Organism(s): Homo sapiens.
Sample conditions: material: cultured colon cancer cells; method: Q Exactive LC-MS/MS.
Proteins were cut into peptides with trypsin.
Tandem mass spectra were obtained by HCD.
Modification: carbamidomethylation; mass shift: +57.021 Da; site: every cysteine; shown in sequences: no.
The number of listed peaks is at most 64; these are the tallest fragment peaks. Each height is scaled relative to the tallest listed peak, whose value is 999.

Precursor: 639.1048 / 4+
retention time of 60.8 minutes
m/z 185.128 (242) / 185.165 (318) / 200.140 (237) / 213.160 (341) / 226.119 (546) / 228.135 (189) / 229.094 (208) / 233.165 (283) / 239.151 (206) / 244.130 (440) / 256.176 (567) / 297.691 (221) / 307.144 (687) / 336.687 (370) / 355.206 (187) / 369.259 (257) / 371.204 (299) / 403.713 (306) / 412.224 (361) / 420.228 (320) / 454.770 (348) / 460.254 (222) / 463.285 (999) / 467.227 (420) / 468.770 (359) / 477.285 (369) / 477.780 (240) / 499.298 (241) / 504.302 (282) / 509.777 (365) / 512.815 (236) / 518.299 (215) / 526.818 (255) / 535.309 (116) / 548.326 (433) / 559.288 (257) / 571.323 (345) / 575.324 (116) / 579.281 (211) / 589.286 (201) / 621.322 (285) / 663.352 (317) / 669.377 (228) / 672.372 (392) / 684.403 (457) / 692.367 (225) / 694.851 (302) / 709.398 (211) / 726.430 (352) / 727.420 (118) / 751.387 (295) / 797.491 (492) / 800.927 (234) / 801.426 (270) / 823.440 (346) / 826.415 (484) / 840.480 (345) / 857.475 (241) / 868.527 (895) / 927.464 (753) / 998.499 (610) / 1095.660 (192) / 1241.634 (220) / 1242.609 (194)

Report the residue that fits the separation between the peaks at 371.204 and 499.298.
The residue matching the gap of 128.094 is lysine (K), residue mass 128.095.

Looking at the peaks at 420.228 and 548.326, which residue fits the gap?
With a residue mass of 128.095, lysine (K) matches the gap of 128.098.

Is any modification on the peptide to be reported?
Modifications to report: none.

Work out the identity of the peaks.
185.165 int. LV-CO
200.140 int. KA
213.160 int. LV
228.135 int. LN
229.094 int. NN
239.151 b2-NH3
244.130 int. DK
256.176 b2
297.691 b5-H2O^2
307.144 y2
355.206 b6-NH3^2
371.204 b3
412.224 b7-NH3^2
420.228 y3
468.770 b8-NH3^2
477.285 b8^2
499.298 b4
518.299 b9-NH3^2
526.818 b9^2
548.326 y4
621.322 y10^2
663.352 y5
694.851 y11^2
709.398 b6-NH3
726.430 b6
751.387 y12^2
800.927 y13^2
801.426 y13^2 iso1
823.440 b7-NH3
826.415 y6
840.480 b7
857.475 y14^2
927.464 y7
998.499 y8
1241.634 y10

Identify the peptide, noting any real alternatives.
1. VRDKLNNLVLFDKATYDKLCK (99%)

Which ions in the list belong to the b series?
b2, b3, b4, b6, b7, b8 and b9.

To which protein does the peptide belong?
Small ribosomal subunit protein eS25 (RPS25, P62851), residues 40 to 60.